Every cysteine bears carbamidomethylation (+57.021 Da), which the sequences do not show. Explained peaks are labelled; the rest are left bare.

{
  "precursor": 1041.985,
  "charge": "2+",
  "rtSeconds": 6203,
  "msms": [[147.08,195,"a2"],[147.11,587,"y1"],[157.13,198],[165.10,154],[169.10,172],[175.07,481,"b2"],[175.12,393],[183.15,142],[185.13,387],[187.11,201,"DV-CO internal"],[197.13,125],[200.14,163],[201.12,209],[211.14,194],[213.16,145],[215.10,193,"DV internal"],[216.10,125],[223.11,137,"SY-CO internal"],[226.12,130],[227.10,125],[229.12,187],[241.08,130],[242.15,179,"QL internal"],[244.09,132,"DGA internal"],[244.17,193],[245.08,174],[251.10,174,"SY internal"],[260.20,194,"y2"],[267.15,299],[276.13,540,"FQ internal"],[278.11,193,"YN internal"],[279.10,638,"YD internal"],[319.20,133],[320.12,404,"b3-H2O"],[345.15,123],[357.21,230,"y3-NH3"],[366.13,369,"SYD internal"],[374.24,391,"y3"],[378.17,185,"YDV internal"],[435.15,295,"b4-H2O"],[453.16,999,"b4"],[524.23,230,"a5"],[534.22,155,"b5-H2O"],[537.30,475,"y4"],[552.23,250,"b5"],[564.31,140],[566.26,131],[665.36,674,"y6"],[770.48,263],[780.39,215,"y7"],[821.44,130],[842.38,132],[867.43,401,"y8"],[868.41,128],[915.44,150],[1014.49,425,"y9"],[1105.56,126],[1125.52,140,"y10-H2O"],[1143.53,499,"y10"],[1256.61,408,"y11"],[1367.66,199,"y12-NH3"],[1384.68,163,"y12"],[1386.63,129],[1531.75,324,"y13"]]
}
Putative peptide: SSYDVFQLEFSDGAYNIK
Match probability: 0.99
Share of listed intensity explained: 68%; Protein's organism: Felis catus; Measured neutral mass: 2081.955 Da

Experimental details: The sample derives from Felis catus. Sample details: material: brain tissue; health: healthy. The digesting enzyme was trypsin. Data were collected with HCD fragmentation on Q Exactive HF.